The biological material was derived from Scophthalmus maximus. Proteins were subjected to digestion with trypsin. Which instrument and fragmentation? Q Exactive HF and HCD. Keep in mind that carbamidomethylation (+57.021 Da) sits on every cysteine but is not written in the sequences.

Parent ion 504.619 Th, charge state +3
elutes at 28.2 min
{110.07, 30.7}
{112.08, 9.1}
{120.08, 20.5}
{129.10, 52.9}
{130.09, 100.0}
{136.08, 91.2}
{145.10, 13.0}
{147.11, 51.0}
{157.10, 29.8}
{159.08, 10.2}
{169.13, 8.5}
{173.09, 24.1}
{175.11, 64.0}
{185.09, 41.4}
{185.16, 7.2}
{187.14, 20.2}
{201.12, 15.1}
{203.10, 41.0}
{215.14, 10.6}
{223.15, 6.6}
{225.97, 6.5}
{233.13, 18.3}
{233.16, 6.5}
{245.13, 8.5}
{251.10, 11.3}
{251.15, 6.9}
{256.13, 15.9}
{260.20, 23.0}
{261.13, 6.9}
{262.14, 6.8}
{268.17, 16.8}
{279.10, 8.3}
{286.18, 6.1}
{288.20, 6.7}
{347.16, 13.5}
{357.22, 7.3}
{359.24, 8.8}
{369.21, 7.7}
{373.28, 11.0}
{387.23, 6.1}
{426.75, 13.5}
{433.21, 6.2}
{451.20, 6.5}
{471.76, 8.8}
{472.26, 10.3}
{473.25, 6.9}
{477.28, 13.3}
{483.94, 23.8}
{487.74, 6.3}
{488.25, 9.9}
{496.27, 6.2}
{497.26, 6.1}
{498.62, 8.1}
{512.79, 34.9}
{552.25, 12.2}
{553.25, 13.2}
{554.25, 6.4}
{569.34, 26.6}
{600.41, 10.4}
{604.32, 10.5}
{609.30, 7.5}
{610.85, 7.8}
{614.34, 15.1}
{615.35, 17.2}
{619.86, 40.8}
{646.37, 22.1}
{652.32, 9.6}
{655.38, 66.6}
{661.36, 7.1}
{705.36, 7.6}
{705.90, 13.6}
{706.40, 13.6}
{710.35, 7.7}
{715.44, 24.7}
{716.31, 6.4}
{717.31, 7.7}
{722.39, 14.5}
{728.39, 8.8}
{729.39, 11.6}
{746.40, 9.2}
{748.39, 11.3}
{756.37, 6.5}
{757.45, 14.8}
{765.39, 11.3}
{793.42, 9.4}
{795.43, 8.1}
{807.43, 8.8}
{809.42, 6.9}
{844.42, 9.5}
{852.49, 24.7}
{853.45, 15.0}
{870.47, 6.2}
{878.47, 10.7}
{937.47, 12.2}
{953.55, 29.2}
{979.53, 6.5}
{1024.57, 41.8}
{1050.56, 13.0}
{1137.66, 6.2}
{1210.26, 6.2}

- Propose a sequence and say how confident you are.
  TTATIATHDVQLLK [very high, 99%]

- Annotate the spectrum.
  147.11 (y1), 260.20 (y2), 373.28 (y3), 187.14 (y3 2+), 600.41 (y5), 715.44 (y6), 852.49 (y7), 426.75 (y7 2+), 953.55 (y8), 477.28 (y8 2+), 1024.57 (y9), 512.79 (y9 2+), 1137.66 (y10), 569.34 (y10 2+), 619.86 (y11 2+), 655.38 (y12 2+), 705.90 (y13 2+), 203.10 (b2), 129.10 (y1-H2O), 130.09 (y1-NH3), 610.85 (y11-H2O 2+), 646.37 (y12-H2O 2+), 185.09 (b2-H2O), 256.13 (b3-H2O), 175.11 (a2), 498.62 (precursor-H2O 3+), 145.10 (internal TA-CO), 173.09 (internal TA), 215.14 (internal TI), 268.17 (internal ATI-H2O), 286.18 (internal ATI), 387.23 (internal TATI), 110.07 (H immonium)
Further peaks fit a co-eluting peptide: DIVHSGLAYTM(+15.99)ER, 3+, precursor 503.24. Ions: 552.25 (y4), 609.30 (b6), 722.39 (b7), 793.42 (b8)